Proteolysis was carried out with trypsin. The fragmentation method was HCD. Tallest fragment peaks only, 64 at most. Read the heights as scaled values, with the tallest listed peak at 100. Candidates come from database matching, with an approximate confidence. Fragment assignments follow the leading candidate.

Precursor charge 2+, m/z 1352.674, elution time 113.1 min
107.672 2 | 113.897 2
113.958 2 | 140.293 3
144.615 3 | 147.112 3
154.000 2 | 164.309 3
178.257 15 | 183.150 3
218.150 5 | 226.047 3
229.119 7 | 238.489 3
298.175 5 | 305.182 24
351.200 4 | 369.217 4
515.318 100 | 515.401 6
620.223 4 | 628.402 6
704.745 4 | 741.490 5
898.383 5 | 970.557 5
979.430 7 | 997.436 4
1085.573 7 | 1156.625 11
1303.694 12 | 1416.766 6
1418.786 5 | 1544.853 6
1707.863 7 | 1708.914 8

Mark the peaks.
147.11 = y1+, 218.15 = y2+, 305.18 = y3+, 515.32 = y5+, 628.40 = y6+, 741.49 = y7+, 970.56 = y9+, 1085.57 = y10+, 1156.63 = y11+, 1303.69 = y12+, 1416.77 = y13+, 1544.85 = y14+, 1707.86 = y15+, 229.12 = b2+, 997.44 = b8+, 979.43 = b8-H2O+, 298.18 = PIS internal

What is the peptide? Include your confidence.
VEETYDFLYQLFADNDLIPISAK - very high

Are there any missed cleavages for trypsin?
No missed cleavages.

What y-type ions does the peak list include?
y1, y2, y3, y5, y6, y7, y9, y10, y11, y12, y13, y14 and y15.

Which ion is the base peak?
m/z 515.318 represents y5+, namely the last 5 residues (PISAK), charge 1+.

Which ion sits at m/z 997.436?
m/z 997.436, ion b8+, the first 8 residues (VEETYDFL), charge 1+.